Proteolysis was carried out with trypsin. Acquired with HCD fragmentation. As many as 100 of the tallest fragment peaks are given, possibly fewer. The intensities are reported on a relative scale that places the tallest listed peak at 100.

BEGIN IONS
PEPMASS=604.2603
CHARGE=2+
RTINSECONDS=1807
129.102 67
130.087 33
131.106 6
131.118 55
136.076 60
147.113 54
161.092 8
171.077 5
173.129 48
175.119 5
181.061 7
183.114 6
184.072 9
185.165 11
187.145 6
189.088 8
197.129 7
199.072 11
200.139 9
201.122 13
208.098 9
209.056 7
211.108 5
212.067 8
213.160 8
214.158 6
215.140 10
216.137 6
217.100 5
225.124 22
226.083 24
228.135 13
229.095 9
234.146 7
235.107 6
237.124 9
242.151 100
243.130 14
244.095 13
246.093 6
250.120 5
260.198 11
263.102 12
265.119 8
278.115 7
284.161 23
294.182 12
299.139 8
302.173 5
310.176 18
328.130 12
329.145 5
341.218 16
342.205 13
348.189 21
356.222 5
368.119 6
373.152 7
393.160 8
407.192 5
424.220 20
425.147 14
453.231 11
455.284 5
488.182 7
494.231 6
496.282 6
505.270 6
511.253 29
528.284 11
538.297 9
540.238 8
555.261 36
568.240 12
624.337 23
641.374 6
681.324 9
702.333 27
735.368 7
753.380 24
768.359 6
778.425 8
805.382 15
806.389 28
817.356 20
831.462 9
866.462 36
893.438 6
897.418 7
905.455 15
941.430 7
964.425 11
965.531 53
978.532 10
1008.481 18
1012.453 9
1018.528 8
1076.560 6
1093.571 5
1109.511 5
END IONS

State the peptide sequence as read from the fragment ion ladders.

The precursor has m/z 604.2603 and charge 2+, which gives a neutral mass of 1206.506 Da.

y series (read from the C-terminus; start 19.018, water plus a proton):
y1 147.113: +128.095 = K
y2 310.176: +163.063 = Y
y3 424.220: +114.044 = N
y4 555.261: +131.041 = M
y5 702.333: +147.072 = F
y6 817.356: +115.023 = D
y7 964.425: +147.069 = F
MH+ minus the last y ion: 243.09 = maybe D + Q, or E + N, or G + W; order not shown

Result: {243.09}FDFMNYK, incomplete where a mass is shown.

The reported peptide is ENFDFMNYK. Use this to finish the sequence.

243.09: EN, 243.086 by calculation
Peptide mass: 1206.502 Da (calculated).

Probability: 99%
Ions assigned: 129.102 [y1-H2O+], 130.087 [y1-NH3+], 136.076 [imm(Y)], 147.113 [y1+], 226.083 [b2-H2O+], 244.095 [b2+], 310.176 [y2+], 373.152 [b3-H2O+], 393.160 [int(FMN)], 407.192 [y3-NH3+], 424.220 [y3+], 488.182 [b4-H2O+], 555.261 [y4+], 702.333 [y5+], 817.356 [y6+], 964.425 [y7+]
Probably mixed in: LQVLEIYNSK (2+, m/z 603.84): 234.146 [y2+], 242.151 [b2+], 341.218 [b3+], 348.189 [y3+], 511.253 [y4+], 624.337 [y5+], 753.380 [y6+], 866.462 [y7+], 965.531 [y8+]